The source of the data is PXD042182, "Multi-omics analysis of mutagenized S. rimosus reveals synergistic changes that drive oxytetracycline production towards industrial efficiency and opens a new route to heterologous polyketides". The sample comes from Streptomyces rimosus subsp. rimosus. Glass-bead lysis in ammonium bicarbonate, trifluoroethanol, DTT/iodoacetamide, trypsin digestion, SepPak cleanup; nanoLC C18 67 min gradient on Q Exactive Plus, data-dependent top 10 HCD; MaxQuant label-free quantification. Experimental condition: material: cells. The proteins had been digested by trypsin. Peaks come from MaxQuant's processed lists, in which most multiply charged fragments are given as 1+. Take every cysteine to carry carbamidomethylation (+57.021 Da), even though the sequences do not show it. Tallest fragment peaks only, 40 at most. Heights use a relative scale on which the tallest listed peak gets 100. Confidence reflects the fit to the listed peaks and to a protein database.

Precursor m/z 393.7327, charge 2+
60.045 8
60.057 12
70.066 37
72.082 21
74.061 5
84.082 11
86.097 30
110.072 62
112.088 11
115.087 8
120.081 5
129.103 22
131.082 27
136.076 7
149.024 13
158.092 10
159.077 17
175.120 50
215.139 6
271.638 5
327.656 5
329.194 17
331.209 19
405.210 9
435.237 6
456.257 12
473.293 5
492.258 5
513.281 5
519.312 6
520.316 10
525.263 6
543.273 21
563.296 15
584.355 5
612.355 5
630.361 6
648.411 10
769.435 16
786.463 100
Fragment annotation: 786.46 precursor; 175.12 y(1); 86.10 immonium L/I; 72.08 immonium V; 331.21 y(3); 456.26 b(4); 112.09 immonium R-NH3; 158.09 y(1)-NH3; 630.36 y(6); 612.36 b(6); 584.36 a(6); 513.28 b(5)
Putative peptide: RIADGVR (good)
Modifications: none
Molecular formula: C32H59N13O10
Precursor error: +0.1 ppm
Intensity explained: 42%
Backbone bonds with an ion: 4 of 6
Source protein: 3-isopropylmalate dehydratase large subunit (leuC2, A0ABY3YYR6)
Organism: Streptomyces rimosus
Stretches of unproven order: I2-D4